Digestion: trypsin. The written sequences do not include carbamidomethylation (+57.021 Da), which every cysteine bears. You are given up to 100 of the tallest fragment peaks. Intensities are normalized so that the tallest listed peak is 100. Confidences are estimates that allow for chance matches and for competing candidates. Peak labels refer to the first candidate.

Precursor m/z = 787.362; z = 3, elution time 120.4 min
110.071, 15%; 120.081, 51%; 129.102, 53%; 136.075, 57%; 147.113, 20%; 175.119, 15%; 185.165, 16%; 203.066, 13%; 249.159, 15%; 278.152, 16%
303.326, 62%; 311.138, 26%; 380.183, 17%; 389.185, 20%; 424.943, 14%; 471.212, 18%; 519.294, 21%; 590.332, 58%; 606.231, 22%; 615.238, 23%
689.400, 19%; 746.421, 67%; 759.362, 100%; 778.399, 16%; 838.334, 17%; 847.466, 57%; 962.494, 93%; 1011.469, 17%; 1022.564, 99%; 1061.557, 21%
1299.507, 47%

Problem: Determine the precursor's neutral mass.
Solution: Multiplying (m/z − 1.00728) by 3 gives a neutral mass of 2359.064 Da.

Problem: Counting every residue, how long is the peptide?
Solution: Residue count: 21.

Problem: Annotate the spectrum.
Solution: 147.11 = y1 +K | 278.15 = y2 +M | 519.29 = y4 +LQ | 590.33 = y5 +A | 689.40 = y6 +V | 746.42 = y7 +G | 847.47 = y8 +T | 962.49 = y9 +D | 1061.56 = y10 +V | 471.21 = b3 +WFH | 838.33 = b6 +YGM(ox) | 1299.51 = b11 | 129.10 = y1-H2O | 389.19 = y3-NH3 | 203.07 = int(SD) | 110.07 = Imm-H | 120.08 = Imm-F | 136.08 = Imm-Y

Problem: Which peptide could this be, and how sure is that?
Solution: WFHYGM(ox)TSSDAVDTGVALQMK
P(correct): 0.99